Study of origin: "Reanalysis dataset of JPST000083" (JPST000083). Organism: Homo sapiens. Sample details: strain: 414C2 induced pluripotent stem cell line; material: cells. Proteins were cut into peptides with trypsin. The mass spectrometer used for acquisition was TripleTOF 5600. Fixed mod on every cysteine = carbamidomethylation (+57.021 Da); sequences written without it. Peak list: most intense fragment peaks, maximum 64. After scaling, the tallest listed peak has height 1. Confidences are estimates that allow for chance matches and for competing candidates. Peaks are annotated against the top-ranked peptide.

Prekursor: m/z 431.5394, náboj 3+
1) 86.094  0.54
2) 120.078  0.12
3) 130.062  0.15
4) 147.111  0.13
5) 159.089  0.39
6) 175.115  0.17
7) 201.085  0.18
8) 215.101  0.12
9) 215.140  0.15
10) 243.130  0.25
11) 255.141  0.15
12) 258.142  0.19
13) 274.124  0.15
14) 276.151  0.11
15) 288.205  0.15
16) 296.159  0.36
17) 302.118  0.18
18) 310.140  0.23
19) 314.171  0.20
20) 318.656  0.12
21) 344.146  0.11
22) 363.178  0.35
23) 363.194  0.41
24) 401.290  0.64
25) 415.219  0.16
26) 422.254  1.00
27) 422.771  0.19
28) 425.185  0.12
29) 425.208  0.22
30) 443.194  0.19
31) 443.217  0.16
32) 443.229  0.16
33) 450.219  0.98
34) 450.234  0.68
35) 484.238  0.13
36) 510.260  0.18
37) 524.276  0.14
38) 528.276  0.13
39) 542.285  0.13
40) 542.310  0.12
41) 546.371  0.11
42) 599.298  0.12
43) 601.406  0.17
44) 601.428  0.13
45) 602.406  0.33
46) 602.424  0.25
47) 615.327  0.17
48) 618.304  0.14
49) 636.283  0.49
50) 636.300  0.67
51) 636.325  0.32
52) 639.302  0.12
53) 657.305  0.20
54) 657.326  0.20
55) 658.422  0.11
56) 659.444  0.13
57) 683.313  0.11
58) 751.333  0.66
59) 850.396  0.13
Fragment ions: 147.111 = y1 +K; 276.151 = y2 +E; 363.194 = y3 +S; 450.219 = y4 +S; 636.300 = y5 +W; 318.656 = y5++; 751.333 = y6 +D; 850.396 = y7 +V; 201.085 = b2 +EA; 314.171 = b3 +L; 443.217 = b4 +E; 542.285 = b5 +V; 657.305 = b6 +D; 258.142 = y2-H2O; 310.140 = y5-NH3++; 296.159 = b3-H2O; 425.208 = b4-H2O; 524.276 = b5-H2O; 639.302 = b6-H2O; 415.219 = a4; 344.146 = internal EVD; 86.094 = Imm-L/I
Peptide: EALEVDWSSEK (very high)
Chemical formula: C56H85N13O22; Matched intensity: 42%; Backbone bonds with an ion: 9 of 10; From protein: SUMO-activating enzyme subunit 1 (SAE1, Q9UBE0); Protein positions: 218-228; Protein's organism: Homo sapiens; Neutral mass: 1291.596 Da